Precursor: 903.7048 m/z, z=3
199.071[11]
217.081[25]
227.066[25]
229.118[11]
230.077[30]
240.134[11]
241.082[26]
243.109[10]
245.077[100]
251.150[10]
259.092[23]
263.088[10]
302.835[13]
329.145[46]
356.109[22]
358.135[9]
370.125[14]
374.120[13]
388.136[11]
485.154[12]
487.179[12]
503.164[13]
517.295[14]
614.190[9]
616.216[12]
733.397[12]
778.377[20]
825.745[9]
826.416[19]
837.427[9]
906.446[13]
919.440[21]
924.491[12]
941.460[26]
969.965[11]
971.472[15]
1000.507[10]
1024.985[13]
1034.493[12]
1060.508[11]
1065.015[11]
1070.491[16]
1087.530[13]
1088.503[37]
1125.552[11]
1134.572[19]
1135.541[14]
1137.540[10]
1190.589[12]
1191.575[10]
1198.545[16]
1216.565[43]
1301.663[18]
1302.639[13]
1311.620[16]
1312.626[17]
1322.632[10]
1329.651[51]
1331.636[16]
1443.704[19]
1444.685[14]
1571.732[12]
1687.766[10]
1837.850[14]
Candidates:
1) ESYELRYFQINQDEEEEEDED	90%
Modified residues: none
Elemental formula: C114H161N27O50
Precursor error: +1.5 ppm
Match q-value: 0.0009
Protein: Large ribosomal subunit protein eL22 (Rpl22, P67984)
Protein positions: 108-128
Precursor neutral mass: 2708.093 Da
Stretches of unproven order: E1-S2, Y3-R6, Y7-F8, D13-D19, E20-D21
Explained peaks: 263.088 [y2], 217.081 [b2], 778.377 [b6], 1088.503 [b8], 1216.565 [b9], 1329.651 [b10], 1443.704 [b11], 1571.732 [b12], 245.077 [y2-H2O], 199.071 [b2-H2O], 1070.491 [b8-H2O], 1198.545 [b9-H2O], 1311.620 [b10-H2O], 1312.626 [b10-NH3], 1060.508 [a8], 1301.663 [a10], 356.109 [internal DEE-H2O], 358.135 [internal NQD], 370.125 [internal EEE-H2O], 374.120 [internal DEE], 388.136 [internal EEE], 487.179 [internal NQDE], 503.164 [internal DEEE]

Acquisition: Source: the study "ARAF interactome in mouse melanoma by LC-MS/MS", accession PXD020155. The biological source of the sample is Mus musculus. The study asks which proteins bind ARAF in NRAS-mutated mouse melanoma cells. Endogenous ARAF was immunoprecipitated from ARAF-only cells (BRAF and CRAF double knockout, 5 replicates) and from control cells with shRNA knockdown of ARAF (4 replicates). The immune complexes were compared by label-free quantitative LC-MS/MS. Sample conditions: strain: NRAS-mutated mouse melanoma cells; material: cultured melanoma cells; medium: HAM F-12 with 10% fetal bovine serum; extract: anti-ARAF immunoprecipitation, on-bead tryptic digest. enzyme=trypsin. The instrument was Q Exactive HF-X, and the fragmentation method was HCD.